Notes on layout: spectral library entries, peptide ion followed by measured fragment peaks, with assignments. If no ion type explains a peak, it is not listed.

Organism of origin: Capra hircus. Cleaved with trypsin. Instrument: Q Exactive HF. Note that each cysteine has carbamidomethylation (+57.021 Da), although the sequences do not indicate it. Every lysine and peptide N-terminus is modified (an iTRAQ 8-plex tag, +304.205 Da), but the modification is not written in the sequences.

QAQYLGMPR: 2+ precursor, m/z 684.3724
101.071 181 immonium Q
104.053 213 immonium M
112.087 174 immonium R-17
136.076 265 immonium Y
175.119 381 y1
200.103 215 AQ internal
255.145 999 y2-17
272.172 488 y2
286.122 158 GMP internal
363.167 145 AQY internal
405.273 144 a1
433.268 661 b1
460.234 326 y4
504.307 204 b2
573.321 277 y5
632.366 430 b3
736.384 333 y6
795.428 284 b4
847.416 146 y7-17
864.441 298 y7
935.478 736 y8
965.534 252 b6
Probability correct: 99%